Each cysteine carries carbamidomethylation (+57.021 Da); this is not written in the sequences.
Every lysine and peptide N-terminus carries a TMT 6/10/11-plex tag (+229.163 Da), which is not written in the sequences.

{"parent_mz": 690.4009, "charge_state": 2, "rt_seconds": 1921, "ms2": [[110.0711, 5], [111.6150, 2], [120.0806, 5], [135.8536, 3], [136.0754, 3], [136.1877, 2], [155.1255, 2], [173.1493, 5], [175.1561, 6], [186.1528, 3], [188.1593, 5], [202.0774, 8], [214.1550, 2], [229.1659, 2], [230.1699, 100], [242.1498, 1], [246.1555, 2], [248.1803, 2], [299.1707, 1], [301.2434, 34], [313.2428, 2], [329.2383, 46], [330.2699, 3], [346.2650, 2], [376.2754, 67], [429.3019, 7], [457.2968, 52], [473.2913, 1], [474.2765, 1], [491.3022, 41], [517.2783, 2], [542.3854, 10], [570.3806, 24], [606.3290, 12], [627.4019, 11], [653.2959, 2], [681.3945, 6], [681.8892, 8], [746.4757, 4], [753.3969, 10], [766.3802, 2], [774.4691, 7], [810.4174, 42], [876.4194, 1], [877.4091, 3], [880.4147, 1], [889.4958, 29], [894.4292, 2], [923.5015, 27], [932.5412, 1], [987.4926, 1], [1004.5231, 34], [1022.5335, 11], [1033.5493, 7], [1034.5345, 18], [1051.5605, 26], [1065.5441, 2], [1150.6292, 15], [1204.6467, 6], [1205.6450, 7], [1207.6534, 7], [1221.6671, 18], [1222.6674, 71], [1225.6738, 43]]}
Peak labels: {"376.28": "y1 +K", "491.30": "y2 +D", "606.33": "y3 +D", "753.40": "y4 +F", "810.42": "y5 +G", "923.50": "y6 +L", "1051.56": "y7 +Q", "329.24": "b1 +V", "457.30": "b2 +Q", "570.38": "b3 +L", "627.40": "b4 +G", "774.47": "b5 +F", "889.50": "b6 +D", "1004.52": "b7 +D", "473.29": "y2-H2O", "474.28": "y2-NH3", "1033.55": "y7-H2O", "1034.53": "y7-NH3", "517.28": "y7-H2O++", "987.49": "b7-NH3", "301.24": "a1", "429.30": "a2", "542.39": "a3", "746.48": "a5", "681.39": "p-H2O++", "681.89": "p-NH3++", "214.16": "internal QL-CO", "242.15": "internal QL", "299.17": "internal QLG", "120.08": "Imm-F", "230.17": "intact tag"}
Ranked matches: {"VQLGFDDK": 0.99}
Theoretical neutral mass: 1378.7862 Da
Explained intensity: 72%
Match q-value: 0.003
Neutral mass: 1378.787 Da
Specificity: one end was not made by the enzyme
Stretches of unproven order: none

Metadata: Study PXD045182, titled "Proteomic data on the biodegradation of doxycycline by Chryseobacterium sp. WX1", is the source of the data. Species of origin: Chryseobacterium sp. P567. Conditions of this sample: strain: WX1; material: cells; time: 24 h; medium: doxycycline degradation medium. Protease for the digest: trypsin. The peptide ions were fragmented by HCD; the mass spectrometer was Orbitrap Exploris 480.